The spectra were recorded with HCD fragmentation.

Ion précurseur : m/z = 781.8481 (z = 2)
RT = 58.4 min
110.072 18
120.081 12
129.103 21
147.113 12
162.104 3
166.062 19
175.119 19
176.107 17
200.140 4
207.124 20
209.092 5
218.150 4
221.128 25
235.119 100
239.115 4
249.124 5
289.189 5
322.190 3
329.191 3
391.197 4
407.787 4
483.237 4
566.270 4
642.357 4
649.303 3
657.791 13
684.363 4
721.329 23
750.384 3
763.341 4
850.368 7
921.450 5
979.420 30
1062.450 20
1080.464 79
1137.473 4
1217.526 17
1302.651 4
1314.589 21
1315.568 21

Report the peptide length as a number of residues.
13 residues.

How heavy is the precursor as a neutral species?
1561.682 Da, where the mass equals 2 times (m/z − 1.00728).

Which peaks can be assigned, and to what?
y1 +R (175.119) | y3 +SE (391.197) | y6 +GC[+57.0215]L (721.329) | y7 +E (850.368) | y8 +E (979.420) | y9 +T (1080.464) | y10 +H (1217.526) | y11 +P (1314.589) | y11^2 (657.791) | b2 +FT (249.124) | b4 +PH (483.237) | y9-18 (1062.450) | b5-18 (566.270) | a2 (221.128) | int. PH-28 (207.124) | int. PH (235.119) | int. HT (239.115) | imm H (110.072) | imm F (120.081)

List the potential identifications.
1. FTPHTEEGC[+57.0215]LSER [99%]